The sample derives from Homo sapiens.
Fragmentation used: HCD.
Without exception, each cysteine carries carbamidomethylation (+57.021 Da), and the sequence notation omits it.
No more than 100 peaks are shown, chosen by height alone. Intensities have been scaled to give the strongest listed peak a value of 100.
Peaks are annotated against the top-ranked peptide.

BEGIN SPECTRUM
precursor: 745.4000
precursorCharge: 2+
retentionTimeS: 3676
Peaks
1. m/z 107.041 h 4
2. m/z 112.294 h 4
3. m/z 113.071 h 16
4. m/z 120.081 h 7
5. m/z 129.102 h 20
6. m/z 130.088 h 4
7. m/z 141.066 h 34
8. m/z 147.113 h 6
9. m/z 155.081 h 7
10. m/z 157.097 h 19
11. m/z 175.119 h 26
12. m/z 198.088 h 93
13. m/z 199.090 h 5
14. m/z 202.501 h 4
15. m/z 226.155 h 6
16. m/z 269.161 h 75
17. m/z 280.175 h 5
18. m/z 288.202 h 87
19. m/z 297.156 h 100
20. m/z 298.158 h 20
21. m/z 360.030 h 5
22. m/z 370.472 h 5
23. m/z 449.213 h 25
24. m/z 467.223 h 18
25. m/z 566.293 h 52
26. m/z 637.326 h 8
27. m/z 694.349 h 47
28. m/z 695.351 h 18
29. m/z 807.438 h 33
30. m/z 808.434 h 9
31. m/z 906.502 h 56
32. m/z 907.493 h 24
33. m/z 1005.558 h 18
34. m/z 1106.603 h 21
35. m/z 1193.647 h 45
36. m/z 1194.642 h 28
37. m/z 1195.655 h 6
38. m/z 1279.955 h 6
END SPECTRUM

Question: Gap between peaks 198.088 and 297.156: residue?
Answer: The two peaks differ by 99.068; this matches valine (V), residue mass 99.068.

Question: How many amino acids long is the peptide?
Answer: Peptide length = 14 residues.

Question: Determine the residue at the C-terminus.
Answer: Arginine, R.

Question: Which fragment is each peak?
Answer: 175.119 y(1), 288.202 y(2), 566.293 y(4), 637.326 y(5), 694.349 y(6), 807.438 y(7), 906.502 y(8), 1005.558 y(9), 1106.603 y(10), 1193.647 y(11), 141.066 b(1), 198.088 b(2), 297.156 b(3), 467.223 b(5)-H2O, 113.071 a(1), 269.161 a(3), 129.102 int GV-CO, 157.097 int GV, 199.090 b(2) iso1, 298.158 b(3) iso1, 695.351 y(6) iso1, 1194.642 y(11) iso1, 1195.655 y(11) iso2

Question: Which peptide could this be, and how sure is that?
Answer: [Carbamyl]-PGVSTVVLGAYDLR (prob. 90%)